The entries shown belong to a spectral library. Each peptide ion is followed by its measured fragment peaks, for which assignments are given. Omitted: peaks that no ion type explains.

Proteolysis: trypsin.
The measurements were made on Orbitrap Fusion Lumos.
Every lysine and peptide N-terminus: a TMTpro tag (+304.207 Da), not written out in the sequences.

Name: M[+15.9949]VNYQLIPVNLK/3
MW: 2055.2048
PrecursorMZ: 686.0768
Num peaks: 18
136.075 227 immonium Y
292.128 131 int. YQ
305.214 125 tag ion
311.171 288 int. PVN
437.788 161 y5^2
451.320 686 y1
452.249 395 b1
551.316 185 b2
564.402 224 y2
665.359 767 b3
678.446 575 y3
777.513 120 y4
828.423 268 b4
874.566 999 y5
892.484 191 b5-CH4SO
956.479 517 b5
1005.568 180 b6-CH4SO
1069.565 275 b6
ID confidence: 99%

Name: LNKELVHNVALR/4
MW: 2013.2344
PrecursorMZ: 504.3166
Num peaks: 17
110.071 447 immonium H
175.118 234 y1
305.214 224 tag ion
355.208 223 y6^2
359.239 111 y3
418.299 134 b1
458.306 215 y4
482.824 449 b3^2
519.651 109 b8^3
547.345 999 b4^2
572.350 807 y5
603.887 833 b5^2
653.421 373 b6^2
709.410 495 y6
808.478 144 y7
921.557 96 y8
1050.607 132 y9
ID confidence: 99%

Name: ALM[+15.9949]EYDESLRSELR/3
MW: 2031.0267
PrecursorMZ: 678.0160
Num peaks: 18
175.119 95 y1
288.202 252 y2
305.214 37 tag ion
376.251 67 b1
430.750 93 y7^2
486.267 38 y4-H2O
489.335 86 b2
495.271 267 y8^2
504.275 47 y4
634.317 72 y10^2
656.682 999 parent-CH4SO^3
701.415 79 b4-CH4SO
765.410 39 b4
843.464 53 y7-NH3
872.921 44 b12^2
979.504 48 b6-CH4SO
1087.538 48 y9-NH3
1250.596 37 y10-NH3
ID confidence: 99%